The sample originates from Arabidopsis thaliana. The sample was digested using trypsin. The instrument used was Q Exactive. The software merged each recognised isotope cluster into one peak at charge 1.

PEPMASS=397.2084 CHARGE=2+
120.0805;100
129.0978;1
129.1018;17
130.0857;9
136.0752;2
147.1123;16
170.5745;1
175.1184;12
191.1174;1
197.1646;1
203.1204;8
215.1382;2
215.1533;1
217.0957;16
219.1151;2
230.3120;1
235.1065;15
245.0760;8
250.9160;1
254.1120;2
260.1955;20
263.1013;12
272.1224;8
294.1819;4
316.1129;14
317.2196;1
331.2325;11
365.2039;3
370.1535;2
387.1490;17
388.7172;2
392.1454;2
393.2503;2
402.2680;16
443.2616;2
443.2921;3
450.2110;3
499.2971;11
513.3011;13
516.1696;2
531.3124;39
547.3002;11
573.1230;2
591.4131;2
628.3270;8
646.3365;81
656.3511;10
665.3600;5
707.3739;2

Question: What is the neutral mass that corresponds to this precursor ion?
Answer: M = (m/z − 1.00728) × 2 = 792.402 Da.

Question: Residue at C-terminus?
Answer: That is lysine (K).

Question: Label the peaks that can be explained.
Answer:
m/z 120.0805: immonium F
m/z 129.1018: y1-H2O
m/z 130.0857: y1-NH3
m/z 147.1123: y1
m/z 235.1065: a2
m/z 245.0760: int(DE)
m/z 254.1120: int(EAA-H2O)
m/z 260.1955: y2
m/z 263.1013: b2
m/z 272.1224: int(EAA)
m/z 316.1129: int(DEA)
m/z 331.2325: y3
m/z 387.1490: int(DEAA)
m/z 392.1454: b3
m/z 402.2680: y4
m/z 513.3011: y5-H2O
m/z 531.3124: y5
m/z 628.3270: y6-H2O
m/z 646.3365: y6

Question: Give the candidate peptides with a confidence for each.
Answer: FDEAALK - 99%

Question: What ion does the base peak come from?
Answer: Peak m/z 120.0805 -> immonium F: the immonium ion of phenylalanine.